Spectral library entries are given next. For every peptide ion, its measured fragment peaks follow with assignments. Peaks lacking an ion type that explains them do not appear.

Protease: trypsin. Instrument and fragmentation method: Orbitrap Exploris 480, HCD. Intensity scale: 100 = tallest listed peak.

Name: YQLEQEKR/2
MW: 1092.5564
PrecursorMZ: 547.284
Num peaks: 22
101.071 3 Q immonium
102.056 4 E immonium
136.076 81 Y immonium
175.120 24 y_1
275.104 14 b_2-NH3
292.130 46 b_2
303.215 14 y_2
401.727 9 y_6^2
405.215 6 b_3
432.263 4 y_3
456.750 16 y_7-H2O^2
457.246 19 y_7-NH3^2
465.754 7 y_7^2
538.778 7 precursor-NH3^2
543.290 4 y_4-NH3
560.321 17 y_4
689.359 42 y_5
785.416 4 y_6-NH3
791.353 4 b_6
802.446 100 y_6
913.476 8 y_7-NH3
930.504 11 y_7
Confidence in the match: 0.90

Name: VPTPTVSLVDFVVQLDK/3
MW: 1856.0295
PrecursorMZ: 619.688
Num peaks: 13
120.082 49 F immonium
375.227 24 y_3
486.259 17 y_4-NH3
503.285 27 y_4
595.341 18 b_6
602.358 100 y_5
664.371 26 b_7-H2O
682.376 39 b_7
701.421 51 y_6
777.464 19 b_8-H2O
795.462 43 b_8
963.514 48 y_8
1009.567 24 b_10
Confidence in the match: 0.98

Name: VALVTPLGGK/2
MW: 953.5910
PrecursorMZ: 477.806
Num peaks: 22
101.108 6 K immonium
129.103 85 y_1-H2O
130.087 17 y_1-NH3
143.119 56 a_2
147.114 23 y_1
157.135 8 internal AL-CO
171.114 66 b_2
185.131 6 internal AL
185.166 23 internal LV-CO
187.109 12 y_2-NH3
201.125 6 internal VT
213.162 12 internal LV
261.159 15 y_3
284.199 24 b_3
374.242 8 y_4
383.747 8 y_8-H2O^2
471.295 84 y_5
554.336 10 y_6-H2O
572.343 100 y_6
671.414 67 y_7
784.496 68 y_8
855.536 39 y_9
Confidence in the match: 0.99

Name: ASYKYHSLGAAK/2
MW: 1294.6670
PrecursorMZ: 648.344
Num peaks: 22
129.103 100 y_1-H2O
130.087 16 y_1-NH3
136.077 45 Y immonium
147.114 21 y_1
201.125 40 y_2-NH3
218.151 27 y_2
346.211 11 y_4
459.301 9 y_5
467.237 10 b_8-NH3^2
487.779 21 y_9^2
504.258 11 b_9^2
546.328 28 y_6
569.311 24 y_10^2
595.298 10 b_5-H2O
612.831 22 y_11^2
613.312 22 b_5
639.335 30 precursor-H2O^2
683.386 48 y_7
846.452 76 y_8
974.544 15 y_9
1078.540 17 b_10
1149.573 15 b_11
Confidence in the match: 0.99

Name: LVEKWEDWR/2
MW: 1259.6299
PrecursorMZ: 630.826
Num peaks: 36
102.055 2 E immonium
129.115 2 R immonium
159.093 3 W immonium
175.120 7 y_1
185.166 45 a_2
201.125 2 internal VE-CO
213.161 22 b_2
229.119 3 internal VE
240.136 29 internal EK-H2O
258.146 8 internal EK
342.206 6 b_3
344.173 2 y_2-NH3
357.214 2 internal VEK
361.201 100 y_2
426.215 2 internal EKW-H2O
444.226 3 internal EKW
460.227 13 y_6^2
470.297 3 b_4
476.227 8 y_3
515.745 15 y_7-H2O^2
524.750 14 y_7^2
559.256 4 internal KWED
574.283 9 y_8^2
605.271 20 y_4
628.382 2 a_5
638.368 2 b_5-H2O
656.381 5 b_5
774.332 2 y_5-NH3
791.352 64 y_5
900.454 19 b_7
919.449 26 y_6
1030.486 3 y_7-H2O
1031.473 4 y_7-NH3
1048.492 51 y_7
1129.560 2 y_8-H2O
1147.552 4 y_8
Confidence in the match: 0.99

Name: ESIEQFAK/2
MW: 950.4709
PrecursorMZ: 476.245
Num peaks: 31
101.071 7 Q immonium
102.055 23 a_1
120.081 18 F immonium
129.103 22 y_1-H2O
130.087 11 y_1-NH3
147.113 27 y_1
189.088 12 a_2
199.072 14 b_2-H2O
200.141 3 y_2-H2O
201.125 4 y_2-NH3
215.140 5 internal IE-CO
217.083 9 b_2
218.151 23 y_2
240.099 9 internal EQ-H2O
243.135 10 internal IE
258.109 11 internal EQ
312.157 10 b_3-H2O
347.175 4 internal QFA
365.221 37 y_3
368.207 5 y_6^2
371.194 5 internal IEQ
387.166 9 internal EQF-H2O
405.180 4 internal EQF
441.198 7 b_4-H2O
493.279 31 y_4
569.263 3 b_5-H2O
604.311 40 y_5-H2O
622.322 100 y_5
716.327 3 b_6-H2O
735.407 31 y_6
822.438 13 y_7
Confidence in the match: 0.99